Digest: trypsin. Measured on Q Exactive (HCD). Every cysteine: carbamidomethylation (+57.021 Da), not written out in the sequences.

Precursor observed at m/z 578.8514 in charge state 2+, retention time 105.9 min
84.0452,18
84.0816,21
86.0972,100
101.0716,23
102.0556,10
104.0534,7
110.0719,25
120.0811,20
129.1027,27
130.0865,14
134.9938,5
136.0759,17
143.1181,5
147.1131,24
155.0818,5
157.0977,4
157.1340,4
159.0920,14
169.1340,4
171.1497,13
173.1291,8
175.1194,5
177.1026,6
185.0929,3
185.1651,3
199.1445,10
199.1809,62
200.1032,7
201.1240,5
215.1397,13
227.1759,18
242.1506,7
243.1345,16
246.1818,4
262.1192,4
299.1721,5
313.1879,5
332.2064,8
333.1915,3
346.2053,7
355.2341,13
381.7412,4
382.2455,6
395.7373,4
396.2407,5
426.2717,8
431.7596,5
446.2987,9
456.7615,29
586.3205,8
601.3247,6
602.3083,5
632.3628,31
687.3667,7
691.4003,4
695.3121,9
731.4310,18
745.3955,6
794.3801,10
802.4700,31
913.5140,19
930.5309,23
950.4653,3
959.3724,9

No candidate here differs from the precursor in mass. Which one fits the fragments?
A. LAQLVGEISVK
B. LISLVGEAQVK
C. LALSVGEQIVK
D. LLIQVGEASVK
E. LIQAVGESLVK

E, i.e. LIQAVGESLVK. Looking at matched b and y ions, we get 7 for A, 4 for B, 2 for C, 4 for D and 10 for E.

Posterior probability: 99%
Interpreted peaks:
m/z 84.0452: E-H2O immonium
m/z 84.0816: K-NH3 immonium
m/z 86.0972: L/I immonium
m/z 101.0716: Q immonium
m/z 102.0556: E immonium
m/z 129.1027: y1-H2O
m/z 130.0865: y1-NH3
m/z 147.1131: y1
m/z 157.0977: int VG
m/z 173.1291: int SL-CO
m/z 199.1809: a2
m/z 200.1032: int QA
m/z 201.1240: int SL
m/z 227.1759: b2
m/z 242.1506: int IQ
m/z 246.1818: y2
m/z 299.1721: int QAV
m/z 313.1879: int IQA
m/z 355.2341: b3
m/z 426.2717: b4
m/z 446.2987: y4
m/z 456.7615: y9-H2O++
m/z 632.3628: y6
m/z 731.4310: y7
m/z 802.4700: y8
m/z 930.5309: y9